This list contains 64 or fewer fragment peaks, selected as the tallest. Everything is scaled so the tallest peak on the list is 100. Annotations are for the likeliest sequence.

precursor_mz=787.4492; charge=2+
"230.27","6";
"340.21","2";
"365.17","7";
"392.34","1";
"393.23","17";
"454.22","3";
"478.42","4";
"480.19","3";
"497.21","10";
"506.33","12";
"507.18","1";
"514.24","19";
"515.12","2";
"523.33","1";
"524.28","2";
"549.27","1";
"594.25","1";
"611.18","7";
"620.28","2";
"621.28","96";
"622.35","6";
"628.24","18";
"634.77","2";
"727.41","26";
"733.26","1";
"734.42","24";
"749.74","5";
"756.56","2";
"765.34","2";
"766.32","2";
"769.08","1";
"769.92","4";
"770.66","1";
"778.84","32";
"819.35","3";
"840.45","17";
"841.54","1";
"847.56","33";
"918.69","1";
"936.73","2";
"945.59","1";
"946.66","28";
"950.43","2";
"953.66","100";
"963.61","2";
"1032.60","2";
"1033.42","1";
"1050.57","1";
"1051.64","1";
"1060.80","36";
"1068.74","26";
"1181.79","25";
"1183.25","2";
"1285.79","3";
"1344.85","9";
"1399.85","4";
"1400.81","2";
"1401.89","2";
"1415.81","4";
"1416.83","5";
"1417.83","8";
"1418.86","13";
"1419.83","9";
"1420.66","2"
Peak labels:
y4 514.24
y5 +N 628.24
y6 +V 727.41
y7 +I 840.45
y8 +L 953.66
y9 +D 1068.74
y10 +L 1181.79
b1 +[+229.1629]-Y 393.23
b2 +L 506.33
b3 +D 621.28
b4 +L 734.42
b5 +I 847.56
b6 +V 946.66
b7 +N 1060.80
b9 +PQ 1285.79
b10 +N 1399.85
y4-NH3 497.21
y5-NH3 611.18
y8-NH3 936.73
a1 365.17
a2 478.42
a7 1032.60
precursor-H2O++ 778.84
b2 13C 507.18
y4 13C 515.12
b3 13C 622.35
y7 13C 841.54
b10 13C 1400.81
Peptide: [+229.1629]-YLDLIVNPQNR 99%
Mods: a TMT 6/10/11-plex tag on the N-terminus | Monoisotopic mass: 1572.8827 Da | Precursor error: +0.7 ppm | Explained intensity: 83% | Precursor neutral mass: 1572.884 Da | Residues whose order the peaks leave open: P8-Q9

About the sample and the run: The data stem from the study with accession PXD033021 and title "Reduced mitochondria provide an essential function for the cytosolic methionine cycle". This one is from Paratrimastix pyriformis. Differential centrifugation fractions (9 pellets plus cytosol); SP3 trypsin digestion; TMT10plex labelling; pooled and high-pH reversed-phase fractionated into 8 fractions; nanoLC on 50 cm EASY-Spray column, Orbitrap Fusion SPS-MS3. Sample conditions: material: cells; tmt channels: differential centrifugation subcellular fractions (LOPIT). Proteolysis: trypsin. Run on Orbitrap Fusion, fragmented with CID. Fragments were measured at unit resolution, so match them within 0.5 m/z.